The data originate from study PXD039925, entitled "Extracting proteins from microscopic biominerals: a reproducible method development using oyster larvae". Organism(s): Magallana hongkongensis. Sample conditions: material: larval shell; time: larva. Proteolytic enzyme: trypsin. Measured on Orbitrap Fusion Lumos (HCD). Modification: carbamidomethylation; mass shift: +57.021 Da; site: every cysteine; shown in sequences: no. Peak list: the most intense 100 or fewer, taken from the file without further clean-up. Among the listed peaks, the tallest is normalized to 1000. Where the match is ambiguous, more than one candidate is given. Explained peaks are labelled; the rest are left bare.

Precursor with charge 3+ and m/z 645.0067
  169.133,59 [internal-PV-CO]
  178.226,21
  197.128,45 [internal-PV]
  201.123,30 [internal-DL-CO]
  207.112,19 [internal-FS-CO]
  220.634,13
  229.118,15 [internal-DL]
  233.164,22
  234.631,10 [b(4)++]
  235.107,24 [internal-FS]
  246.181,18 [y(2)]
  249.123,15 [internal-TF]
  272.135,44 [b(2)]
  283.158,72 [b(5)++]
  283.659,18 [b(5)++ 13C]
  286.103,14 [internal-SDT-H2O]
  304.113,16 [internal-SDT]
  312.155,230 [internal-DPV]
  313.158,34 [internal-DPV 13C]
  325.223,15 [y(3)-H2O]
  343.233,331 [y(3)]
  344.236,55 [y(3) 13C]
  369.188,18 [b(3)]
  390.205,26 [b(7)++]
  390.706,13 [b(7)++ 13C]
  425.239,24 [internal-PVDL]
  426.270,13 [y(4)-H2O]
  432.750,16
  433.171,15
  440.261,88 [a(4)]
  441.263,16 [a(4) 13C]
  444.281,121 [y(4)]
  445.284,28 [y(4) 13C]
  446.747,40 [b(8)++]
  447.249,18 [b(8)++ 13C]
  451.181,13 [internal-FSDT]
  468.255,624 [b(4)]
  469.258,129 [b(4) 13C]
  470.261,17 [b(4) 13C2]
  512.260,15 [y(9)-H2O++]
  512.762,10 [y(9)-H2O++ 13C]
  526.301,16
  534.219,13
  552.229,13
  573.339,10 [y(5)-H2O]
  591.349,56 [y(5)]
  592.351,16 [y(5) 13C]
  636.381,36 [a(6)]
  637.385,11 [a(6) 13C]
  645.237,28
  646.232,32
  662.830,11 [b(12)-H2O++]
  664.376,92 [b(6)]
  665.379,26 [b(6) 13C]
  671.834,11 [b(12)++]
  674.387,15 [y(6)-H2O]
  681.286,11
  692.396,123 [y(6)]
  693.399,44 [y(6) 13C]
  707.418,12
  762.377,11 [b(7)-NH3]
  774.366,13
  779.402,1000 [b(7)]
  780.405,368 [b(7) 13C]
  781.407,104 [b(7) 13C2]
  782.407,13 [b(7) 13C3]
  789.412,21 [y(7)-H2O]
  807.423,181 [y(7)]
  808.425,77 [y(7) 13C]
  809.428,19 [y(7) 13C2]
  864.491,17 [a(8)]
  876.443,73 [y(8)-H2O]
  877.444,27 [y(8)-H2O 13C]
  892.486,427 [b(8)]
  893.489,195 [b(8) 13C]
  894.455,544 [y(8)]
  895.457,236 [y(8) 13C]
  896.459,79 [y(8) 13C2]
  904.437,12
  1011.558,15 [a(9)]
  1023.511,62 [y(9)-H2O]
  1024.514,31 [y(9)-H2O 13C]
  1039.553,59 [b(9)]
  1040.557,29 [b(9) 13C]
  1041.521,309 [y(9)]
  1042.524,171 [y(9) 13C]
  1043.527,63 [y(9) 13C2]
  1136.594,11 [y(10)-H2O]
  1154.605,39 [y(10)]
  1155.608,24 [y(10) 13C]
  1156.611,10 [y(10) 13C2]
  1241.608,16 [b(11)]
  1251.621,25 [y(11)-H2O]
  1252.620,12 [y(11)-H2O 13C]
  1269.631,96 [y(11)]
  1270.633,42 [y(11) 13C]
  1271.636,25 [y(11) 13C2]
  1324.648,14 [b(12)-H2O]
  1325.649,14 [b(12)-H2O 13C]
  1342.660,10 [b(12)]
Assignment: RDPVPVDLFSDTFTPVK
Match probability: 0.99
Calculated monoisotopic mass: 1931.9993 Da
Share of listed intensity explained: 97%
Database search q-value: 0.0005
Precursor neutral mass: 1931.998 Da